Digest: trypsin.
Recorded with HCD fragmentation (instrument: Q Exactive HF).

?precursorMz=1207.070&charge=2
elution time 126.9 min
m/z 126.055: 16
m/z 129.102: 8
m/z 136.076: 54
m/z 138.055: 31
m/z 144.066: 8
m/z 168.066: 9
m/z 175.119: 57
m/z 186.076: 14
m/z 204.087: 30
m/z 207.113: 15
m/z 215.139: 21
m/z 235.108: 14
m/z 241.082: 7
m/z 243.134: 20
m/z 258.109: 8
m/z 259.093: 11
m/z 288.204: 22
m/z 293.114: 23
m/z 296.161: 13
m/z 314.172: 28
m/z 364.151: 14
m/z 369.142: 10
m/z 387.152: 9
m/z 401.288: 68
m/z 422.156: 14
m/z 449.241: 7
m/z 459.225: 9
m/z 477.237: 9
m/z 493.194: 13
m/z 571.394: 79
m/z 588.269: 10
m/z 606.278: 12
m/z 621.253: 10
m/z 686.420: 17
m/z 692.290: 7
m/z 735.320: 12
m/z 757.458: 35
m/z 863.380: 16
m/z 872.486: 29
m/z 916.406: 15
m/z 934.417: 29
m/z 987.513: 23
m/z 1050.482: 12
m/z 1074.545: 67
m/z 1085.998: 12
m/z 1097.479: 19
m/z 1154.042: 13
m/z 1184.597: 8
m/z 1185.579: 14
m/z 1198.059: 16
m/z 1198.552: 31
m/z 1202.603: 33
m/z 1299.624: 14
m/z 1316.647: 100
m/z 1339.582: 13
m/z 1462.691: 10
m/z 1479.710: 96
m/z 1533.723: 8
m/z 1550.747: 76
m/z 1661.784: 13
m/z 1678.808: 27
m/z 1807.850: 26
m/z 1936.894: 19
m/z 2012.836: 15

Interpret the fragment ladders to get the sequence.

The precursor has m/z 1207.070 and charge 2+, which gives a neutral mass of 2412.125 Da.

Beginning at water plus a proton (19.018), read the y ions from the C-terminus:
y1 175.119: +156.101 = R
y2 288.204: +113.085 = L/I
y3 401.288: +113.084 = L/I
y5 571.394: +170.106 = tentatively A + V, or G + L/I, order unknown
y6 686.420: +115.026 = D
y7 757.458: +71.038 = A
y8 872.486: +115.028 = D
y9 987.513: +115.027 = D
y10 1074.545: +87.032 = S
y11 1202.603: +128.058 = Q
y12 1316.647: +114.044 = N
y13 1479.710: +163.063 = Y
y14 1550.747: +71.037 = A
y15 1678.808: +128.061 = Q
y16 1807.850: +129.042 = E
y17 1936.894: +129.044 = E
Remainder from the last y ion to MH+: 476.24 = an open gap

b series, read from the N-terminus, beginning at a proton (1.007):
b2 243.134: +242.127 = tentatively E + L/I, or K + N, order unknown
b3 314.172: +71.038 = A
b4 477.237: +163.065 = Y
b5 606.278: +129.041 = E
b6 735.320: +129.042 = E
b7 863.380: +128.060 = Q
b8 934.417: +71.037 = A
b9 1097.479: +163.062 = Y
b11 1339.582: +242.103 = tentatively N + Q, order unknown
b? 2012.836: +673.254 = an open gap
From the last b ion to the whole peptide (MH+, less water): 382.29 = an open gap

These singly charged ions give only part of the sequence: [242.127 Da]AYEEQAYNQSDDAD[170.106 Da]LLR. Each L may be isoleucine.

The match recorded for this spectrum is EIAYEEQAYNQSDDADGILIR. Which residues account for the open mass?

- EI: calculated 242.127, observed 242.127
- GI: calculated 170.106, observed 170.106
The peptide's calculated mass is 2412.108 Da.

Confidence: 0.99
Fragment matches: 175.119 = y1; 288.204 = y2; 401.288 = y3; 571.394 = y5; 686.420 = y6; 757.458 = y7; 872.486 = y8; 987.513 = y9; 1074.545 = y10; 1202.603 = y11; 1316.647 = y12; 1479.710 = y13; 1550.747 = y14; 1678.808 = y15; 1807.850 = y16; 1936.894 = y17; 1050.482 = y18²⁺; 1085.998 = y19²⁺; 243.134 = b2; 314.172 = b3; 477.237 = b4; 606.278 = b5; 735.320 = b6; 863.380 = b7; 934.417 = b8; 1097.479 = b9; 1339.582 = b11; 2012.836 = b18; 1184.597 = y11-H2O; 1185.579 = y11-NH3; 1299.624 = y12-NH3; 1462.691 = y13-NH3; 1533.723 = y14-NH3; 1661.784 = y15-NH3; 296.161 = b3-H2O; 459.225 = b4-H2O; 588.269 = b5-H2O; 916.406 = b8-H2O; 215.139 = a2; 449.241 = a4; 1198.059 = p-H2O²⁺; 1198.552 = p-NH3²⁺; 207.113 = internal AY-CO; 235.108 = internal AY; 241.082 = internal EE-H2O; 258.109 = internal EQ; 259.093 = internal EE; 293.114 = internal YE; 364.151 = internal AYE; 369.142 = internal EEQ-H2O; 387.152 = internal EEQ; 422.156 = internal YEE; 493.194 = internal AYEE; 136.076 = Imm-Y